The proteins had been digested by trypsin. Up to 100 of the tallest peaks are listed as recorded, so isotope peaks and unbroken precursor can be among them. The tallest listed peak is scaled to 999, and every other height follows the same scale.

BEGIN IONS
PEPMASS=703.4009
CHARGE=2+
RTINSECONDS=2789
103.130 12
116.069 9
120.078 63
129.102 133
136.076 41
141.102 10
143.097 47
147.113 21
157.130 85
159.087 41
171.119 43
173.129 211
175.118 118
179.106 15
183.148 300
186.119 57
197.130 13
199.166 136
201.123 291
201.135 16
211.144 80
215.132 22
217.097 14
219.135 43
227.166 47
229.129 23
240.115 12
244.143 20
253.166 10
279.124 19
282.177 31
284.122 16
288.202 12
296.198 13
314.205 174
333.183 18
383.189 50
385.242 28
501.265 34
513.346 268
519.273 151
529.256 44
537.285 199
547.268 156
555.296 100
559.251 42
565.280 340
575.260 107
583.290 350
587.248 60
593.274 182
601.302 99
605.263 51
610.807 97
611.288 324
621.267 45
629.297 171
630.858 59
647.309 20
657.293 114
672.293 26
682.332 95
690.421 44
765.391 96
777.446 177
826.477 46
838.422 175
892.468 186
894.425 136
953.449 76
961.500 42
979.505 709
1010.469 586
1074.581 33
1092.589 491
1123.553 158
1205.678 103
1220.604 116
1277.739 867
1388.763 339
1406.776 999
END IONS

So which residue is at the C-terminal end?
Arginine, R.

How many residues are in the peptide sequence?
Residue count: 13.

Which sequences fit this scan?
SLIISDSSLTTLR (secure)

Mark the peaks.
175.118 y1, 288.202 y2, 690.421 y6, 777.446 y7, 892.468 y8, 979.505 y9, 1092.589 y10, 1205.678 y11, 201.123 b2, 314.205 b3, 961.500 y9-H2O, 1074.581 y10-H2O, 296.198 b3-H2O, 173.129 a2

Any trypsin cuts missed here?
Missed sites: 0.

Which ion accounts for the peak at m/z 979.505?
m/z 979.505 represents y9, namely the last 9 residues (SDSSLTTLR), charge 1+.

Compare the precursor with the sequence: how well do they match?
The calculated m/z equals 703.3985; accordingly, the error equals +3.4 ppm.

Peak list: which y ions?
y1, y2, y6, y7, y8, y9, y10 and y11.